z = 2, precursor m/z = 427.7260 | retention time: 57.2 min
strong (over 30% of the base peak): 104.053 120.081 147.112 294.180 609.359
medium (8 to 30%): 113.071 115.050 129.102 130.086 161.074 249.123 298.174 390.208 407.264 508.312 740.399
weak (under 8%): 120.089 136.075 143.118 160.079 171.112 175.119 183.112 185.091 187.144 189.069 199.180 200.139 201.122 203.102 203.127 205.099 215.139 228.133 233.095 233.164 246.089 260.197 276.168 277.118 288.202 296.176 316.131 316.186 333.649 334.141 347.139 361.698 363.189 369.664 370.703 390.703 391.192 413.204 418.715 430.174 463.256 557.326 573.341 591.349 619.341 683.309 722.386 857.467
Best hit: GGMTTLFK
Chance of being right: 99%
Mods: none
Monoisotopic mass: 853.4368 Da
Cleavages seen: 6 of 7
Precursor neutral mass: 853.437 Da
Ions assigned: imm. M = 104.05, b2+ = 115.05, imm. F = 120.08, y1-H2O+ = 129.10, y1-NH3+ = 130.09, y1+ = 147.11, GM-CO internal = 161.07, TT-H2O internal = 185.09, TL-CO internal = 187.14, GM internal = 189.07, TT internal = 203.10, MT-CO internal = 205.10, TL internal = 215.14, MT internal = 233.10, b3+ = 246.09, y2-H2O+ = 276.17, y2+ = 294.18, y5-H2O++ = 296.18, TTL-H2O internal = 298.17, MTT-H2O internal = 316.13, TTL internal = 316.19, MTT internal = 334.14, b4+ = 347.14, y6-H2O++ = 361.70, y6++ = 370.70, y7-H2O++ = 390.21, y7-NH3++ = 390.70, y3+ = 407.26, prec-H2O++ = 418.72, b5-H2O+ = 430.17, TTLF internal = 463.26, y4+ = 508.31, y5-H2O+ = 591.35, y5+ = 609.36, y6-H2O+ = 722.39, y6+ = 740.40

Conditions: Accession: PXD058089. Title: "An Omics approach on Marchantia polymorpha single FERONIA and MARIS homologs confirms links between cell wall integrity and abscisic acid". The analysed material came from Marchantia polymorpha. Sample conditions: run type: fraction series; material: thallus with rhizoids; pooled conditions: Tak-1, Tak-2, Mpfer-1, Mpmri-1; extract: strong cation exchange fractionation; fraction: SCX fraction 7. Proteolysis was carried out with trypsin. Tandem mass spectra were obtained on Q Exactive Plus by means of HCD fragmentation.